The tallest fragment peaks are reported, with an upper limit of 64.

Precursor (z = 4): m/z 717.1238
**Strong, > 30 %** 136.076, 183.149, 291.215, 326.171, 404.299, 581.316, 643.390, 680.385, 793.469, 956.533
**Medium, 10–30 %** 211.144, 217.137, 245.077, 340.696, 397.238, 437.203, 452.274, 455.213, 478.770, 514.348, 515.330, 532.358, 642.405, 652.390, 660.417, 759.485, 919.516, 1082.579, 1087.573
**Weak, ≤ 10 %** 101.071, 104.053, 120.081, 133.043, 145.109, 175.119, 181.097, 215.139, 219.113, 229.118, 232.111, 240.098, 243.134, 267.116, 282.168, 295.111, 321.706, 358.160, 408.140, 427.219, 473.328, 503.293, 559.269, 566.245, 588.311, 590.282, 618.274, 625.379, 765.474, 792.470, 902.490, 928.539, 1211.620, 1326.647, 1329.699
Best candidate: [iTRAQ4plex]-HGLEVIYMIEPIDEYC[Carbamidomethyl]VQQLK[iTRAQ4plex] [99%]
Modified residues: an iTRAQ 4-plex tag on the N-terminus, carbamidomethylation on C16 and an iTRAQ 4-plex tag on K21 | Formula: C124[13C]6H205N29[15N]2O37S2 | Matched intensity: 89% | Bond coverage: 17 of 20 | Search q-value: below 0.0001 | Protein match: Heat shock protein HSP 90-alpha (Hsp90aa1, P07901) | Taxon: Mus musculus | Precursor neutral mass: 2864.466 Da | Order not fixed by the main ion series: G2-L3, I9-E10, P11-I12
Peaks accounted for:
- 101.07: immonium Q
- 104.05: immonium M
- 133.04: immonium C(cam)
- 136.08: immonium Y
- 145.11: tag ion
- 183.15: PI-28 internal
- 211.14: PI internal
- 215.14: LE-28 internal
- 229.12: EV internal
- 243.13: LE internal
- 245.08: DE internal
- 267.12: YM-28 internal
- 282.17: b1
- 291.22: y1
- 295.11: YM internal
- 326.17: PID internal
- 340.70: b5^2
- 358.16: IDE internal
- 397.24: b6^2
- 404.30: y2
- 408.14: DEY internal
- 452.27: b3
- 455.21: EPID internal
- 478.77: b7^2
- 514.35: y3-18
- 515.33: y3-17
- 532.36: y3
- 581.32: b4
- 618.27: PIDEY internal
- 642.41: y4-18
- 643.39: y4-17
- 652.39: a5
- 660.42: y4
- 680.39: b5
- 759.49: y5
- 765.47: a6
- 793.47: b6
- 902.49: y6-17
- 919.52: y6
- 928.54: a7
- 956.53: b7
- 1082.58: y7
- 1087.57: b8
- 1211.62: y8
- 1326.65: y9
- 1329.70: b10

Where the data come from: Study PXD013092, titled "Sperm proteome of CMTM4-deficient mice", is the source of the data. Derived from Mus musculus. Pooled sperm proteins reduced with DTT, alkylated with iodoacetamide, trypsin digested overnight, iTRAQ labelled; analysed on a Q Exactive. Sample conditions: material: sperm; itraq mix: Cmtm4 knockout and wild type. Protein cleavage by trypsin. Analysis was carried out on Q Exactive.